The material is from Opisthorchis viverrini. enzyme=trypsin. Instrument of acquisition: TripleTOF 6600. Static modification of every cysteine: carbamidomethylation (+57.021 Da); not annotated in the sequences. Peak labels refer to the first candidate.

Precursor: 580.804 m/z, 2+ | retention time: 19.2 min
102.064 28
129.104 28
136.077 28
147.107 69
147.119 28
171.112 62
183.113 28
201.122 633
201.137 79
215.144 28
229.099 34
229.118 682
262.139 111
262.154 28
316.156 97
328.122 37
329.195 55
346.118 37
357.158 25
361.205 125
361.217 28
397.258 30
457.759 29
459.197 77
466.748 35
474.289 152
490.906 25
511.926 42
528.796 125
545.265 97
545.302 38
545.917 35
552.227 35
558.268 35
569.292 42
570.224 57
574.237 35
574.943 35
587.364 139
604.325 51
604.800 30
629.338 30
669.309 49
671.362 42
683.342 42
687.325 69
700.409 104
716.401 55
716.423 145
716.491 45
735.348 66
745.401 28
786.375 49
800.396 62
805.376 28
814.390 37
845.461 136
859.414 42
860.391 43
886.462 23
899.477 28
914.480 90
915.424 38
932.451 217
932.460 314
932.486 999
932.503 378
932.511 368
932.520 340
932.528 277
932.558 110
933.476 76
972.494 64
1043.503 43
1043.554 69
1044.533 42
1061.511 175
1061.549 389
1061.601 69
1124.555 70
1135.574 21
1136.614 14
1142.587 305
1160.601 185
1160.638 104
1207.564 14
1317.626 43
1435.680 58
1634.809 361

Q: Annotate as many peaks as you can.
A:
| m/z | ion |
|---|---|
| 129.104 | y1-H2O |
| 201.122 | a2 |
| 229.118 | b2 |
| 262.139 | y2 |
| 316.156 | b3 |
| 361.205 | y3 |
| 466.748 | y8++ |
| 474.289 | y4 |
| 574.237 | b5 |
| 669.309 | b6-H2O |
| 687.325 | b6 |
| 716.423 | y6 |
| 800.396 | b7 |
| 845.461 | y7 |
| 899.477 | b8 |
| 914.480 | y8-H2O |
| 932.486 | y8 |
| 1061.549 | y9 |
| 1160.601 | parent |

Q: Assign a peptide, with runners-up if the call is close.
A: VESEEIIVDK (near certain)

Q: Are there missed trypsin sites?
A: None were missed.

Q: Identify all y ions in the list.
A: y2, y3, y4, y6, y7, y8 and y9.

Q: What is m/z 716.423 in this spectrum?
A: The identity of the m/z 716.423 peak is y6: the last 6 residues (EIIVDK), charge 1+.